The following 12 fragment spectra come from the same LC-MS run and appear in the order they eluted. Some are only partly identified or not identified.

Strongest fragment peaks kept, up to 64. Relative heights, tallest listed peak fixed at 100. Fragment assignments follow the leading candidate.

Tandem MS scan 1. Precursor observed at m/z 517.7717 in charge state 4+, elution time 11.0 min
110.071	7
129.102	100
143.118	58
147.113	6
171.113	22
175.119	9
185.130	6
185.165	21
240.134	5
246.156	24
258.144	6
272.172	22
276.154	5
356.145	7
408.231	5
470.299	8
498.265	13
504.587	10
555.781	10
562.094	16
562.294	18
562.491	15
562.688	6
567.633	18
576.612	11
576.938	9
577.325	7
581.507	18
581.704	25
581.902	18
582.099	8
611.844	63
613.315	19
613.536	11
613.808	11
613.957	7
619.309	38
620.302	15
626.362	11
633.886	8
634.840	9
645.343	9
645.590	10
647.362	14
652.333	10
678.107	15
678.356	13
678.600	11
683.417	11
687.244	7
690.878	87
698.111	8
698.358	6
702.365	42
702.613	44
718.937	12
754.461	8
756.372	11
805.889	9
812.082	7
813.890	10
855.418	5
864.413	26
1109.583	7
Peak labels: y1 175.119 | a2 185.165 | y2 246.156 | y13+++ 504.587 | y9++ 555.781 | y15+++ 576.612 | y16+++ 619.309 | y10++ 620.302 | y17+++ 652.333 | y13++ 756.372 | y14++ 813.890 | y15++ 864.413
Proposed sequence: IVKTDSGKEYTLSREDAR (99%)
Mods: none; Formula: C87H146N26O32; Precursor mass error: -0.9 ppm; Matched intensity: 18%; Organism: Akkermansia muciniphila; Observed mass: 2067.058 Da

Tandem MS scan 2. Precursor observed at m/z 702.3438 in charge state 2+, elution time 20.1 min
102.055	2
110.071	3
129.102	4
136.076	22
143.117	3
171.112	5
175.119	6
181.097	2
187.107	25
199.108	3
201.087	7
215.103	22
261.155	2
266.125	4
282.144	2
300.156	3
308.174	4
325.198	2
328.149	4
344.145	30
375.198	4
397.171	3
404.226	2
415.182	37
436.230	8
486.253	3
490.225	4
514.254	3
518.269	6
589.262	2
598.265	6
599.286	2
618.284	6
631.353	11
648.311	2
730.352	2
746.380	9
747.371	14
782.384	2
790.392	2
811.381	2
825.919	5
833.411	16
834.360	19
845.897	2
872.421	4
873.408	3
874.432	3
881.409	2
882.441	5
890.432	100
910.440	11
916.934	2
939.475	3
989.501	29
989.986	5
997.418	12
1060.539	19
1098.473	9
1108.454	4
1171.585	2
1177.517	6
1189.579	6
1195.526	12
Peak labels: imm. E 102.055 | y1 175.119 | a2 187.107 | int(EA) 201.087 | b2 215.103 | int(VEA-H2O) 282.144 | int(VEA) 300.156 | b3 344.145 | b4-H2O 397.171 | y4 404.226 | b4 415.182 | y10-H2O++ 486.253 | b5 514.254 | y5 518.269 | y6 631.353 | y7 746.380 | y8 833.411 | y9-H2O 872.421 | y9-NH3 873.408 | y9 890.432 | y10 989.501 | y11 1060.539 | y12 1189.579
Proposed sequence: DVEAVGSDINSAAR (99%)
Mods: none; Formula: C56H94N18O24; Precursor mass error: +3.0 ppm; Matched intensity: 62%; Organism: Akkermansia muciniphila; Observed mass: 1402.673 Da
Likely co-fragmented peptide: GIHQPDVYPTYSEQDAER, 3+, precursor 702.32. Ions: b2 171.112 | b3 308.174 | y3 375.198 | b4 436.230 | y4 490.225 | y5 618.284 | b6 648.311 | y7 834.360 | b8 910.440 | y8 997.418 | y9 1098.473 | y10 1195.526

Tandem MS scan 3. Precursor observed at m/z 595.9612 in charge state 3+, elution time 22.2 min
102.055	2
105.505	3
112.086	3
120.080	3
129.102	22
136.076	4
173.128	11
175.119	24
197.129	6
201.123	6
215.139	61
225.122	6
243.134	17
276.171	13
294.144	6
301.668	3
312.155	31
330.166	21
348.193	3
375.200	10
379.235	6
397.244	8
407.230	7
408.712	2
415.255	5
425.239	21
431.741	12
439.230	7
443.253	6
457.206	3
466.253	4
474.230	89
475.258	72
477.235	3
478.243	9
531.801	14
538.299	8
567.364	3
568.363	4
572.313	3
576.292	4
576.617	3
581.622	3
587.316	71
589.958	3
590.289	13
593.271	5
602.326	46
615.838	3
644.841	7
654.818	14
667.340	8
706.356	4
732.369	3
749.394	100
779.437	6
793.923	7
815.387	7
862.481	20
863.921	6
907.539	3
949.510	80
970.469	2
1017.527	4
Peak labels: imm. E 102.055 | imm. R-NH3 112.086 | imm. Y 136.076 | y1 175.119 | b6++ 408.712 | y4 478.243 | prec-H2O+++ 589.958 | prec-NH3+++ 590.289 | y5 593.271 | b10++ 654.818 | y6 706.356 | y13++ 815.387 | y8 970.469
Proposed sequence: RPYRNETYLDLCSR (90%)
Mods: none; Formula: C76H120N24O24S; Precursor mass error: -0.6 ppm; Matched intensity: 10%; Organism: Akkermansia muciniphila; Observed mass: 1784.862 Da
Likely co-fragmented peptide: EISIFKPSDR, 2+, precursor 596.32. Ions: b2 243.134 | b3 330.166 | b4 443.253 | y4 474.230 | y5 602.326 | y6 749.394 | y7 862.481 | y8 949.510 | b9 1017.527

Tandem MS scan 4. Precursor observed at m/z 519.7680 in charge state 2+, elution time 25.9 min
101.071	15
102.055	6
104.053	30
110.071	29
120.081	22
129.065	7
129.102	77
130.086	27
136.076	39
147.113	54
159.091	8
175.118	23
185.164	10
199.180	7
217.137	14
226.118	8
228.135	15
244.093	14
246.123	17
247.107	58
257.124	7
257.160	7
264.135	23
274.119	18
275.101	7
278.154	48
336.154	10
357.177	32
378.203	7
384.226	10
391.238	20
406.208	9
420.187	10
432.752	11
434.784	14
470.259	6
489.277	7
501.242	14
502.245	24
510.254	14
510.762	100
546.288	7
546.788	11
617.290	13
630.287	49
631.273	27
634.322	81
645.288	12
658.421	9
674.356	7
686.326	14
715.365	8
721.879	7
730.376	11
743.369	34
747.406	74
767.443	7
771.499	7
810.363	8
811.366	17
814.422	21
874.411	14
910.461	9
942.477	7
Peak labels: a1 101.071 | imm. E 102.055 | imm. M 104.053 | y1-H2O 129.102 | y1-NH3 130.086 | imm. Y 136.076 | y1 147.113 | int(LN) 228.135 | int(NE) 244.093 | a2 264.135 | b2-H2O 274.119 | b2-NH3 275.101 | y2 278.154 | int(LNE) 357.177 | y3 391.238 | int(LNEL) 470.259 | b4-H2O 501.242 | prec-H2O++ 510.762 | y5-NH3 617.290 | b5-H2O 630.287 | b5-NH3 631.273 | y5 634.322 | y6-NH3 730.376 | b6-H2O 743.369 | y6 747.406 | b7-H2O 874.411
Proposed sequence: QYLNELMK (99%)
Mods: none; Formula: C46H75N11O14S; Precursor mass error: -0.1 ppm; Matched intensity: 63%; Organism: Akkermansia muciniphila; Observed mass: 1037.521 Da

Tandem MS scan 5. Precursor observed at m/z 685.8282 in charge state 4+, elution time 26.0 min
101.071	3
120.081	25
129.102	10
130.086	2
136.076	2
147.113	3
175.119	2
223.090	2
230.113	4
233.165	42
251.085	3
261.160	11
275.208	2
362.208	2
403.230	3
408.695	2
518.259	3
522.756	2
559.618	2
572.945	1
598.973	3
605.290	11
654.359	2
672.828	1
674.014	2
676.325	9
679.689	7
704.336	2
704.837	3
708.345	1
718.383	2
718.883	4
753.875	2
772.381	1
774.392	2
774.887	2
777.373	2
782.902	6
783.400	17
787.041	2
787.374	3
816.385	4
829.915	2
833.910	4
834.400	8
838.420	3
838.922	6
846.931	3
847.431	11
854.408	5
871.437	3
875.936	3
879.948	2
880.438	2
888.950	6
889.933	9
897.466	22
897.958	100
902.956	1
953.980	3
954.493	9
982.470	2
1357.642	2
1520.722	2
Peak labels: imm. Q 101.071 | imm. F 120.081 | y1 175.119 | a2 223.090 | int(GTA) 230.113 | b2 251.085 | y3 403.230 | y8-H2O++ 408.695 | y4 518.259 | y5 605.290 | y6 676.325 | b12++ 704.336 | b12++ isotope 704.837 | b13++ 753.875 | y7 777.373 | y8-H2O 816.385 | y8 834.400 | b16++ 854.408 | b17++ 889.933 | b19++ 982.470
Proposed sequence: FCLPNSHVMIHQVSGGAQGTASDVER (90%)
Mods: none; Formula: C115H182N36O38S2; Precursor mass error: -0.7 ppm; Matched intensity: 25%; Organism: Akkermansia muciniphila; Observed mass: 2739.284 Da

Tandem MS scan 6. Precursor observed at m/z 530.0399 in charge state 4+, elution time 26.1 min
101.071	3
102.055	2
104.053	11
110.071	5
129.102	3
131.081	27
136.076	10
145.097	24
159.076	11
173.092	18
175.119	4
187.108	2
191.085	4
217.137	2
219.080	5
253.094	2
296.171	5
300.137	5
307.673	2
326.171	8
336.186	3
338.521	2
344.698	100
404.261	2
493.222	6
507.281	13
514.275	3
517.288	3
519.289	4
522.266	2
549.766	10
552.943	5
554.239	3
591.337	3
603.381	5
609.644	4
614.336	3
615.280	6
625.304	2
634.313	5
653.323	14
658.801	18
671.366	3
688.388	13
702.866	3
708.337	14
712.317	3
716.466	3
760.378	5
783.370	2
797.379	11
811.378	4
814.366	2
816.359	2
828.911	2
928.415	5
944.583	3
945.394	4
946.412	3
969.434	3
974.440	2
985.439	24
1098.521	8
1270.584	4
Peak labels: imm. Q 101.071 | y1-H2O 129.102 | imm. Y 136.076 | y5 603.381 | y6 716.466 | y8 944.583 | b13-H2O 1270.584
Proposed sequence: LNSAGRDPGAAYDLLIQSKK (60%); alternatively something unlisted (40%)
Observed mass: 2116.130 Da
Likely co-fragmented peptide: TAVSMLGMYDDRTK, 3+, precursor 529.92. Ions: b2 173.092 | y3 404.261 | y4 519.289 | y5 634.313 | y6 797.379 | y7 928.415 | y8 985.439 | y9 1098.521

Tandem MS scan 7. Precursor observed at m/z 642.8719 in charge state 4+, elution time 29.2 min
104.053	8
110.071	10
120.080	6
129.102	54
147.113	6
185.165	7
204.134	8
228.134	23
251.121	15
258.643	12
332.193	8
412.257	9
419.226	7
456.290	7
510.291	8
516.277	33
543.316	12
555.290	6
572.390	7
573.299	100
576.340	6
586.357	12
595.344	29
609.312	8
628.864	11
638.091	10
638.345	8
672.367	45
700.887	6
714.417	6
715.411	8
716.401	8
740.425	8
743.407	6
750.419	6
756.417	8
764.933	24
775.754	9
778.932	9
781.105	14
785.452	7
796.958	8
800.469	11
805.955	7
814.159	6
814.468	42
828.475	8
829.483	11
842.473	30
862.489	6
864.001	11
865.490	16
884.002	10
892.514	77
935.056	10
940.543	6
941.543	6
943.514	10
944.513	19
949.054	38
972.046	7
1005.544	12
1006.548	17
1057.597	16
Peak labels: imm. H 110.071 | y1-H2O 129.102 | y1 147.113 | y2 204.134 | int(IN) 228.134 | y6++ 258.643 | y4 332.193 | y5 419.226 | b14+++ 510.291 | y6 516.277 | b15+++ 543.316 | y7-H2O 555.290 | y7 573.299 | b16+++ 576.340 | b17+++ 595.344 | y8 672.367 | b7 740.425 | y23+++ 743.407 | b14-NH3++ 756.417 | b14++ 764.933 | y24+++ 781.105 | y9 785.452 | y17++ 796.958 | b15-NH3++ 805.955 | b15++ 814.468 | y10 842.473 | b16++ 864.001 | y18++ 865.490 | b17-NH3++ 884.002 | b17++ 892.514 | b18-NH3++ 940.543 | y11 941.543 | b18++ 949.054 | y20++ 972.046
Proposed sequence: KVLDGINVHIRPGEVVGLVGPSGAGK (99%)
Mods: none; Formula: C114H194N34O33; Precursor mass error: +1.5 ppm; Matched intensity: 71%; Organism: Akkermansia muciniphila; Observed mass: 2567.458 Da

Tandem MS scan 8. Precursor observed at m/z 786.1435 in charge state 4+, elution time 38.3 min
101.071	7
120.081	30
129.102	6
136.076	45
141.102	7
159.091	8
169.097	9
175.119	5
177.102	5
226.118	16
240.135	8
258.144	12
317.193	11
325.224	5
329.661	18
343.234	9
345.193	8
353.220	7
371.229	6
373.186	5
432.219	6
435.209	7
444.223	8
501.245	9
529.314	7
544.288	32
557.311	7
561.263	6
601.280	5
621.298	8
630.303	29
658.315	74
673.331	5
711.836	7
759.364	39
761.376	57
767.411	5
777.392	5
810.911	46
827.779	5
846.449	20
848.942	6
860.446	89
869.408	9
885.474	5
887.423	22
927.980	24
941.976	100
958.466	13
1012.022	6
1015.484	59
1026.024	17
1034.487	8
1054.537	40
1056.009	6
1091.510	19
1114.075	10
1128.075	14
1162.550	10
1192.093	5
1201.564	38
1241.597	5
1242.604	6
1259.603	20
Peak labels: imm. Q 101.071 | imm. F 120.081 | imm. Y 136.076 | int(PA-CO) 141.102 | int(PA) 169.097 | y1 175.119 | int(PAG) 226.118 | y3 317.193 | y6++ 329.661 | int(PAGF) 373.186 | y4 432.219 | y8-H2O++ 435.209 | int(PAGFQ) 501.245 | y5 561.263 | y12-H2O++ 621.298 | y12++ 630.303 | y6 658.315 | y13++ 711.836 | y7 759.364 | b14++ 761.376 | b15++ 810.911 | b16++ 860.446 | y8-H2O 869.408 | y8 887.423 | b17++ 941.976 | b19++ 1026.024 | y9 1034.487 | b20++ 1054.537 | y10 1091.510 | b21++ 1128.075 | y11 1162.550 | b22++ 1192.093 | y12-H2O 1241.597 | y12-H2O isotope 1242.604 | y12 1259.603
Proposed sequence: ADFSRDFLRAGGLDVVYPAGFQTPEDAAR (99%)
Mods: none; Formula: C140H209N39O44; Precursor mass error: +4.2 ppm; Matched intensity: 70%; Organism: Akkermansia muciniphila; Observed mass: 3140.545 Da

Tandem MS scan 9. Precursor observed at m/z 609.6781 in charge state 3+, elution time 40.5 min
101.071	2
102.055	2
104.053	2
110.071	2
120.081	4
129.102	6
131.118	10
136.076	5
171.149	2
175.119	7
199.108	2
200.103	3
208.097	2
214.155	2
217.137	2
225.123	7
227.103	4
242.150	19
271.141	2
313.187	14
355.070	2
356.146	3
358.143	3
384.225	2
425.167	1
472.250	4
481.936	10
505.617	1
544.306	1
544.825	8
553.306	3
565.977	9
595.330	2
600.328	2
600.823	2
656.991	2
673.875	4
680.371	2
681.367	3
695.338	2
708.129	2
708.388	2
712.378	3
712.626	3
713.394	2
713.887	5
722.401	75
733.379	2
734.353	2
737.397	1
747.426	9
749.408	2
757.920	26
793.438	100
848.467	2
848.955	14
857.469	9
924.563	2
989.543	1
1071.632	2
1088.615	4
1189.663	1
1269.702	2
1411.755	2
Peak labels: imm. Q 101.071 | imm. E 102.055 | imm. F 120.081 | y1 175.119 | int(PE-CO) 199.108 | int(QA) 200.103 | a2 214.155 | b2-NH3 225.123 | int(PE) 227.103 | b2 242.150 | int(QAA) 271.141 | b3 313.187 | int(PEE) 356.146 | b4 384.225 | y13+++ 505.617 | y11++ 673.875 | y12-H2O++ 713.394 | y12-NH3++ 713.887 | y12++ 722.401 | y13-NH3++ 749.408 | y13++ 757.920 | y14++ 793.438 | y15-H2O++ 848.467 | y15-NH3++ 848.955 | y15++ 857.469 | y8-NH3 924.563 | y9-NH3 1071.632
Proposed sequence: IQAAPEEFGEVVRLLR (90%)
Mods: none; Formula: C82H135N23O24; Precursor mass error: +4.1 ppm; Matched intensity: 73%; Organism: Akkermansia muciniphila; Observed mass: 1826.012 Da
Likely co-fragmented peptide: RIPADQVDQLLTPIFDREAIK, 4+, precursor 610.34. Ions: b5 553.306 | b6 681.367 | y9 1088.615 | y10 1189.663

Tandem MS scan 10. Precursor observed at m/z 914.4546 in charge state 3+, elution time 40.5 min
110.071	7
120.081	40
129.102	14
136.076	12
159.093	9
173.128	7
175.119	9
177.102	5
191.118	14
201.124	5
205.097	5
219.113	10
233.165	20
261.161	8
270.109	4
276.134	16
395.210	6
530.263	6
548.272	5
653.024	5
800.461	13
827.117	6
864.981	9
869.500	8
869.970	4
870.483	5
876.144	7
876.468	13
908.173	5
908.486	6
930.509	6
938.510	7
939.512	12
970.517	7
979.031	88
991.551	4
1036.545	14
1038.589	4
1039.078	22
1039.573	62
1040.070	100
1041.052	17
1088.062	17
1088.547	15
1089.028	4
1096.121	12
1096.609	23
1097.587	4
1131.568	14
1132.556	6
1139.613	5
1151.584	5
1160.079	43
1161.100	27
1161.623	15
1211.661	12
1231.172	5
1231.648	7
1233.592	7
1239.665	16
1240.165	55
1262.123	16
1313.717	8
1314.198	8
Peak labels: imm. F 120.081 | y1 175.119 | a2 191.118 | b2 219.113 | b3 276.134 | y14++ 800.461 | y15++ 864.981 | y16++ 930.509 | y17-NH3++ 970.517 | y17++ 979.031 | y18++ 1036.545 | y19++ 1088.062 | y20++ 1131.568 | y21++ 1160.079 | y23++ 1262.123
Proposed sequence: AFGFGSCDPMEGSTIIINAEKLERR (90%)
Mods: none; Formula: C118H189N33O38S2; Precursor mass error: +3.9 ppm; Matched intensity: 33%; Observed mass: 2740.342 Da

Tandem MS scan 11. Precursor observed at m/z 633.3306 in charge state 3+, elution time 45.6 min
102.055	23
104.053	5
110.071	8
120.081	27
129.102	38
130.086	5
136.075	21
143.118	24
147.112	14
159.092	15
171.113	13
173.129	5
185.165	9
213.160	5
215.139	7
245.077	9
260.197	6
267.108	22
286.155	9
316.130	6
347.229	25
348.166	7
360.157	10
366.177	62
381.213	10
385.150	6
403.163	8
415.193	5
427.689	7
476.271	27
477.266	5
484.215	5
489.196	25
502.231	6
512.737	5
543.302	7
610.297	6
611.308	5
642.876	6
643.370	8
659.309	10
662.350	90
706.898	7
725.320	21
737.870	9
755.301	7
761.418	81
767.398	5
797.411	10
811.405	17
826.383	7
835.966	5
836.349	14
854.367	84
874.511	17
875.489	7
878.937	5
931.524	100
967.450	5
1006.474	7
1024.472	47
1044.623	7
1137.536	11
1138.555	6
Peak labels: a1 102.055 | imm. H 110.071 | imm. F 120.081 | y1-H2O 129.102 | y1-NH3 130.086 | int(IG-CO) 143.118 | y1 147.112 | imm. W 159.092 | int(IG) 171.113 | int(IV-CO) 185.165 | int(IV) 213.160 | int(DE) 245.077 | y2 260.197 | b2 267.108 | int(VW) 286.155 | int(WE) 316.130 | y3 347.229 | b3-H2O 348.166 | int(PFD) 360.157 | b3 366.177 | y6++ 381.213 | int(WES-H2O) 385.150 | int(WES) 403.163 | b7++ 427.689 | y4 476.271 | int(PFDE) 489.196 | int(VWES) 502.231 | b9++ 512.737 | b5 610.297 | y5 662.350 | b6 725.320 | y6 761.418 | b7-H2O 836.349 | b7 854.367 | y8 931.524 | b8 967.450 | b9 1024.472
Proposed sequence: EHVPFDEIGIVWESIK (99%)
Mods: none; Formula: C89H132N20O26; Precursor mass error: +4.1 ppm; Matched intensity: 80%; Organism: Akkermansia muciniphila; Observed mass: 1896.970 Da

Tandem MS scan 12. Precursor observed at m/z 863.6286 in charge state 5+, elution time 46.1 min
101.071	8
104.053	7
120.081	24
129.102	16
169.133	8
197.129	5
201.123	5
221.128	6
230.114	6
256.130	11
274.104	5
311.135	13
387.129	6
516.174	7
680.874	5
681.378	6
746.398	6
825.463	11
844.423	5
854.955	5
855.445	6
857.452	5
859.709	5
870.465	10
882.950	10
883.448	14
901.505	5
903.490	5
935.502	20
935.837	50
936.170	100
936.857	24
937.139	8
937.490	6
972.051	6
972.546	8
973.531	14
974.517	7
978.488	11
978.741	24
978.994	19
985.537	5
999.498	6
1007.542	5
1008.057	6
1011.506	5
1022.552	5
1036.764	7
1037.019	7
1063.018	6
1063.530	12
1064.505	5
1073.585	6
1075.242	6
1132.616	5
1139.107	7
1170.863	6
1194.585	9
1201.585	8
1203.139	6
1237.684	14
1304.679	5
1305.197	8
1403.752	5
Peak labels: imm. Q 101.071 | imm. M 104.053 | imm. F 120.081 | b3-H2O 256.130 | y13++ 680.874 | y13++ isotope 681.378 | y14++ 746.398 | y7-NH3 825.463 | y17++ 882.950 | y17++ isotope 883.448 | b18-H2O++ 1037.019 | y21++ 1063.018 | b22-NH3++ 1201.585
Proposed sequence: ATTMPLVFQSRDWTHGVYVGATMGSEMTAAAFGNIGQVRR (60%); alternatively something unlisted (40%)
Observed mass: 4313.107 Da

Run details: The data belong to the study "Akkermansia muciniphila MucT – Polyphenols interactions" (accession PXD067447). The sample was sourced from Akkermansia muciniphila ATCC BAA-835. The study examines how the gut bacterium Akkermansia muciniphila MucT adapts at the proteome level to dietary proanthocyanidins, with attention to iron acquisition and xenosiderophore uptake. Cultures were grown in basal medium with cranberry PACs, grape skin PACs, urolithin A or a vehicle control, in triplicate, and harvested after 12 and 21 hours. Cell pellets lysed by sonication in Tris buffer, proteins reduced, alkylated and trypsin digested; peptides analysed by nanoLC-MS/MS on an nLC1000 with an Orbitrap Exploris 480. Sample details: strain: MucT (ATCC BAA-835); material: cells; medium: basal medium; treatment: vehicle control; time: 21 h. The proteins had been digested by trypsin. Mass spectrometer Orbitrap Exploris 480, fragmentation HCD.